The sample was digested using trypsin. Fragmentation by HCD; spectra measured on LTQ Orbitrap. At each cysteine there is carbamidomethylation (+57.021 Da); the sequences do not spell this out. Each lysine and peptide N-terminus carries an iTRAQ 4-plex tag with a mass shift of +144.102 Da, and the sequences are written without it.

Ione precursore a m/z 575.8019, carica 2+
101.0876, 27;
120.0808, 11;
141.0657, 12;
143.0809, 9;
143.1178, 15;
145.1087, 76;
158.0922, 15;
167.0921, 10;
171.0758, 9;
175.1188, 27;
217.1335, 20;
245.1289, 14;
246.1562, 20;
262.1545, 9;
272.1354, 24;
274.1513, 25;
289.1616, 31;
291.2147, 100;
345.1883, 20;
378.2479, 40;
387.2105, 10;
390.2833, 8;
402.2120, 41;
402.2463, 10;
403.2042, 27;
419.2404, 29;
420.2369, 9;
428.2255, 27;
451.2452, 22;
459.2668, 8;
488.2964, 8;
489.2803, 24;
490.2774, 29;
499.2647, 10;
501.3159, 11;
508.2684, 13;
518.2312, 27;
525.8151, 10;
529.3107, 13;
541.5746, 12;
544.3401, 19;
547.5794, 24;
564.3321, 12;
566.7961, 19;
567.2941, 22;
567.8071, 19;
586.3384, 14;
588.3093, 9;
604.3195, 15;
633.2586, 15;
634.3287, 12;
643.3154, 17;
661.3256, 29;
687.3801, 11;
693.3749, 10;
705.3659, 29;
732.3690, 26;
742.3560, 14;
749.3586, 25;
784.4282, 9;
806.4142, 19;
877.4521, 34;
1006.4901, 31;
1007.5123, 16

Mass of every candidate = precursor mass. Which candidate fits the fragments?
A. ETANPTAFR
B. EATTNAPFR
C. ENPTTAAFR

Select B (EATTNAPFR).

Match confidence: confident
Matched peaks: [(120.0808, "F immonium"), (145.1087, "intact tag"), (158.0922, "y1-NH3"), (175.1188, "y1"), (246.1562, "a1"), (274.1513, "b1"), (345.1883, "b2"), (402.2120, "y3-NH3"), (419.2404, "y3"), (428.2255, "b3-H2O"), (490.2774, "y4"), (566.7961, "prec-H2O^2+"), (567.2941, "prec-NH3^2+"), (604.3195, "y5"), (643.3154, "b5-H2O"), (661.3256, "b5"), (705.3659, "y6"), (732.3690, "b6"), (806.4142, "y7"), (877.4521, "y8")]